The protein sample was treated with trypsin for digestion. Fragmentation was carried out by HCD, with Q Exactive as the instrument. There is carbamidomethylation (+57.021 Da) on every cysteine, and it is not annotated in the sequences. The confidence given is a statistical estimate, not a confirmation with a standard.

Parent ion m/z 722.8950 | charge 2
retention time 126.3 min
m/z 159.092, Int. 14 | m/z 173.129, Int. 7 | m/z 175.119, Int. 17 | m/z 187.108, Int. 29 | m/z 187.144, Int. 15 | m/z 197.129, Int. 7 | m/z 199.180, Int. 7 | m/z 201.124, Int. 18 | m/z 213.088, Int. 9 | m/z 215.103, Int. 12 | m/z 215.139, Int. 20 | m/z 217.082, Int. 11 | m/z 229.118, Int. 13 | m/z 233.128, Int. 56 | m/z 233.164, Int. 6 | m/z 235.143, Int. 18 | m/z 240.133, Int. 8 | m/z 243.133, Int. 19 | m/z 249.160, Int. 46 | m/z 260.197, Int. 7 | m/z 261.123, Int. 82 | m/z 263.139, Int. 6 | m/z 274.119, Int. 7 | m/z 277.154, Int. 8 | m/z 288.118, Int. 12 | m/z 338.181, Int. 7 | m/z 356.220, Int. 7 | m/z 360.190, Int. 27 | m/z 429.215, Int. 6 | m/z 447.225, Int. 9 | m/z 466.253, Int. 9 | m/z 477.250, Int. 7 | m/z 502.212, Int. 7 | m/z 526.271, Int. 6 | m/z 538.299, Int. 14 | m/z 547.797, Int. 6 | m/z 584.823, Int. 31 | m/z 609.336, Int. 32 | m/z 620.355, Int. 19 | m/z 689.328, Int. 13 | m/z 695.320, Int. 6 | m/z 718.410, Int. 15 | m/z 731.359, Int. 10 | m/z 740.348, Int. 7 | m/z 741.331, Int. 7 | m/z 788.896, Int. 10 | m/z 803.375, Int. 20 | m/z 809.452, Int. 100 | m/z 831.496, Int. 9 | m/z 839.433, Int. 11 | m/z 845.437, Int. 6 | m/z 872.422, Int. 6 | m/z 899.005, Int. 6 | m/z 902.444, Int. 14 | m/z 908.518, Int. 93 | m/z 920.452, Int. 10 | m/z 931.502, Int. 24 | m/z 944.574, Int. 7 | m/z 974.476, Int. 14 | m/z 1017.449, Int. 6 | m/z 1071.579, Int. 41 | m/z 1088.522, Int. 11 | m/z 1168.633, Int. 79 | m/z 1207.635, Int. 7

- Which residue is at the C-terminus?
  Arginine, R.

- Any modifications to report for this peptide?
  Negative.

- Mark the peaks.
  809.452 y7
908.518 y8
261.123 int YP
1168.633 y10
233.128 int YP-CO
249.160 a2
1071.579 y9
609.336 y5
584.823 y10^2+
187.108 int VS
360.190 int PYV
235.143 int YV-CO
201.124 int SL
175.119 y1
538.299 y4
447.225 int PYVS
277.154 b2
338.181 y2
173.129 int SL-CO
263.139 int YV

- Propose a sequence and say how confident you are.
  LYPYVSLATVYR
How sure: secure

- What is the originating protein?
  Transcriptional regulator (FurR family) (furR1, O67261), residues 52 to 63.

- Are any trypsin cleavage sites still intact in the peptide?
  Zero missed sites.

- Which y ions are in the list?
  y1, y2, y4, y5, y7, y8, y9 and y10.

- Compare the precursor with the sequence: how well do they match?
  Using the theoretical m/z of 722.8954, one obtains an error of -0.5 ppm.